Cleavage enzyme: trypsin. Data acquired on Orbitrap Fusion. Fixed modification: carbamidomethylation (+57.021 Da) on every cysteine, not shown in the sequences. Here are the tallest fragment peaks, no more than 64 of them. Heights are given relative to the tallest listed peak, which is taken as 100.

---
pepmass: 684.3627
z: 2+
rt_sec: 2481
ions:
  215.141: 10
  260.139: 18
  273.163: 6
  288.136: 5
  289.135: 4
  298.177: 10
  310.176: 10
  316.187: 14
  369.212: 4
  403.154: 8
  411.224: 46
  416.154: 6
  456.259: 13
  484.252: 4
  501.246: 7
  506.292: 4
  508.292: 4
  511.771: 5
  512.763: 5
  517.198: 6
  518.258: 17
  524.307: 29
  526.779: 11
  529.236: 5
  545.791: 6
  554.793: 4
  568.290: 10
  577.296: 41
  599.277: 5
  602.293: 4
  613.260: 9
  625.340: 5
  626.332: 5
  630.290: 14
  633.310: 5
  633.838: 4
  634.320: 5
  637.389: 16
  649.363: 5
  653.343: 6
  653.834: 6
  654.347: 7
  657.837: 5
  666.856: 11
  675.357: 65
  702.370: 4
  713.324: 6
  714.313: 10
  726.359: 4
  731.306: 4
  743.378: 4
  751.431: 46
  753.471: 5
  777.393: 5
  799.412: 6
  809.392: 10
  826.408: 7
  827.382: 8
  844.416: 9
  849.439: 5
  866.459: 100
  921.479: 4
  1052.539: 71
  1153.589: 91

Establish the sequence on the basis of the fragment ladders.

Precursor at m/z 684.3627 and 2+, hence neutral mass 1366.711 Da.

y series, read from the C-terminus, starting from water plus a proton (19.018):
y2 310.176: +291.158 = a gap (could be K + Y, in either order)
y3 411.224: +101.048 = T
y4 524.307: +113.083 = L/I
y5 637.389: +113.082 = L/I
y6 751.431: +114.042 = N
y7 866.459: +115.028 = D
y8 1052.539: +186.080 = W
y9 1153.589: +101.050 = T
Last y ion to MH+: 214.13 = a gap (could be L/I + T, in either order)

b ions, from the N-terminus, starting at a proton (1.007):
b2 215.141: +214.134 = a gap (could be L/I + T, in either order)
b3 316.187: +101.046 = T
b? 844.416: +528.229 = an unresolved gap

Result: [214.134 Da]TWDNLLT[291.158 Da], incomplete where a mass is shown. I and L are not distinguished.

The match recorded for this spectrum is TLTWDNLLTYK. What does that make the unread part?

214.134 = TL (calculated 214.132)
291.158 = YK (calculated 291.158)
Whole peptide: calculated 1366.713 Da, measured 1366.711.

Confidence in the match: 0.99
Assigned peaks:
| m/z | ion |
|---|---|
| 215.141 | b2 |
| 260.139 | int TW-CO |
| 288.136 | int TW |
| 298.177 | b3-H2O |
| 310.176 | y2 |
| 316.187 | b3 |
| 411.224 | y3 |
| 416.154 | int WDN |
| 484.252 | b4-H2O |
| 506.292 | y4-H2O |
| 518.258 | y8-NH3²⁺ |
| 524.307 | y4 |
| 526.779 | y8²⁺ |
| 529.236 | int WDNL |
| 568.290 | y9-H2O²⁺ |
| 577.296 | y9²⁺ |
| 599.277 | b5-H2O |
| 633.838 | y10²⁺ |
| 637.389 | y5 |
| 675.357 | precursor-H2O²⁺ |
| 713.324 | b6-H2O |
| 714.313 | b6-NH3 |
| 751.431 | y6 |
| 826.408 | b7-H2O |
| 827.382 | b7-NH3 |
| 844.416 | b7 |
| 849.439 | y7-NH3 |
| 866.459 | y7 |
| 1052.539 | y8 |
| 1153.589 | y9 |